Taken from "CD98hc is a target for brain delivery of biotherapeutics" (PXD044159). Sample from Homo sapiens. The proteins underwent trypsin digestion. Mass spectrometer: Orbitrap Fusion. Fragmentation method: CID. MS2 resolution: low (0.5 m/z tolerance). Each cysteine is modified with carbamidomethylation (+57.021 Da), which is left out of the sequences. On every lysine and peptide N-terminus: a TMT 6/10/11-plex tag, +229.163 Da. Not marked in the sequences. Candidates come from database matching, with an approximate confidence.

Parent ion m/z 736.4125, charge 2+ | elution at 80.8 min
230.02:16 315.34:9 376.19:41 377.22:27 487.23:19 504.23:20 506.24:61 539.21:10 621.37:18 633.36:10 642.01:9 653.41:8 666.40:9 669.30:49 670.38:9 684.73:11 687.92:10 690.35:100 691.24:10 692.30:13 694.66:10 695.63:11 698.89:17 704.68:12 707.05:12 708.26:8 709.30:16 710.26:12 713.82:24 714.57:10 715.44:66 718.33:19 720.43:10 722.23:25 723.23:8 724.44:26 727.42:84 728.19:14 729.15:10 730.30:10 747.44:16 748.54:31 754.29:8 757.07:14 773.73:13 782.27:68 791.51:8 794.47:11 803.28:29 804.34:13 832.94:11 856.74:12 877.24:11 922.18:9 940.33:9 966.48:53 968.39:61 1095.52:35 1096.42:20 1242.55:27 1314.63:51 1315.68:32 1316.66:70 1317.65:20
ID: FEYIGEQK (confident)
PTMs: only the fixed ones | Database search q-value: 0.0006
Matched peaks: 690.35 [y4] | 727.42 [prec-H2O++] | 782.27 [b4] | 968.39 [b6] | 506.24 [b2] | 966.48 [y6] | 669.30 [b3] | 376.19 [y1] | 1095.52 [y7] | 803.28 [y5] | 504.23 [y2] | 487.23 [y2-NH3] | 804.34 [y5 isotope] | 633.36 [y3] | 691.24 [y4 isotope] | 670.38 [b3 isotope] | 754.29 [a4]